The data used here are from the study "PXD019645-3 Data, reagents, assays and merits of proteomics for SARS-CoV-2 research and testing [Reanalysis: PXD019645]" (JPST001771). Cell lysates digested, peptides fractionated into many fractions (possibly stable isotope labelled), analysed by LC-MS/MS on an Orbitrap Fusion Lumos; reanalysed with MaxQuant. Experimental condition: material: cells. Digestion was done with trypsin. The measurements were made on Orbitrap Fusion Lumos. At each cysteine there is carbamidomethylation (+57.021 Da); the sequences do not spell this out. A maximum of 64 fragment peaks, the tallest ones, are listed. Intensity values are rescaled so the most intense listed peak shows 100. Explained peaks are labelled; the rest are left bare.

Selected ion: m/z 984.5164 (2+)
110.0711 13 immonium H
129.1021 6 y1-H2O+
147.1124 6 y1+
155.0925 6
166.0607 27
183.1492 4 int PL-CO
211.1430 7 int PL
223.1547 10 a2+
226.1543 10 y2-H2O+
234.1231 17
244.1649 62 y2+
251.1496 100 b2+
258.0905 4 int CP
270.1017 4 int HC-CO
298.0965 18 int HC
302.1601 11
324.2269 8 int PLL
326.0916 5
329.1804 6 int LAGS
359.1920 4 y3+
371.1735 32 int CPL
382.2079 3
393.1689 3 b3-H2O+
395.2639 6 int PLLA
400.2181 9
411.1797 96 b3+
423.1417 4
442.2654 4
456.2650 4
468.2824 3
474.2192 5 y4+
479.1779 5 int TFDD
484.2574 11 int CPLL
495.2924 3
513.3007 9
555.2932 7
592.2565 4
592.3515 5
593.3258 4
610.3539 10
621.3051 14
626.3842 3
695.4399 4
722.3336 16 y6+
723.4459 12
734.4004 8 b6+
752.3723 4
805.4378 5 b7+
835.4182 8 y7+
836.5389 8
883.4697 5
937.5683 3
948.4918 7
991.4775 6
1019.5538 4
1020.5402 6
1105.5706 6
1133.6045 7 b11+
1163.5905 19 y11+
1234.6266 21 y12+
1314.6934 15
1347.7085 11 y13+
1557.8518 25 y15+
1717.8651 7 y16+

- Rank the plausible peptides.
  IHCPLLAGSALITFDDPK (prob. 0.99)